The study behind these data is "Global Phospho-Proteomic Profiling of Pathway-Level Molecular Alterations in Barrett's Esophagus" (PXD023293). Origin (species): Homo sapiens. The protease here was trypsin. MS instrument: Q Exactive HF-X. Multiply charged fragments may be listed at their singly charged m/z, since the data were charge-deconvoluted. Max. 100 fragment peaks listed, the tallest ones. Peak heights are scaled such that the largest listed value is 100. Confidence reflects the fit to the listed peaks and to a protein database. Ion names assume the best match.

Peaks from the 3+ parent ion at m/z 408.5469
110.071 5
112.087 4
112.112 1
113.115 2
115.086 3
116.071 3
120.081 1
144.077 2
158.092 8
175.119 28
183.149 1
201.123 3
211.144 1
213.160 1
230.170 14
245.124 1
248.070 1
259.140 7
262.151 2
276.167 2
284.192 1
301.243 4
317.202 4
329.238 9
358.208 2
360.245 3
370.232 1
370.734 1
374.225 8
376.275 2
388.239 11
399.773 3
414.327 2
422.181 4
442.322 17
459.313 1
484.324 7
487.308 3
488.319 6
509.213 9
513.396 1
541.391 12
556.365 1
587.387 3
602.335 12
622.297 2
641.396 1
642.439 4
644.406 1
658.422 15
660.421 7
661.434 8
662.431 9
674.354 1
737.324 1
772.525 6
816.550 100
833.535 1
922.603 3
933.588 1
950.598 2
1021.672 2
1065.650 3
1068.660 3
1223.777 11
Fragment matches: y1 at 175.12 | y2 at 262.15 | y3 at 422.18 | y4 at 509.21 | y5 at 622.30 | y6 at 737.32 | b1 at 317.20 | b2 at 388.24 | b3 at 487.31 | b4 at 602.34 | y1-NH3 at 158.09 | y2-NH3 at 245.12 | b2-H2O at 370.23 | a2 at 360.25 | a3 at 459.31 | imm R-NH3 at 112.09 | intact tag at 230.17
Possible identities:
1. (tmt)-SAVDLSC(cam)SR (confidence 99%)
Calculated monoisotopic mass: 1222.6179 Da
Matched intensity: 27%
Backbone bonds with an ion: 8 of 8
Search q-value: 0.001
Protein: Plakophilin-3 (PKP3, Q9Y446)
Location: 123-131
Taxon: Homo sapiens
Stretches of unproven order: none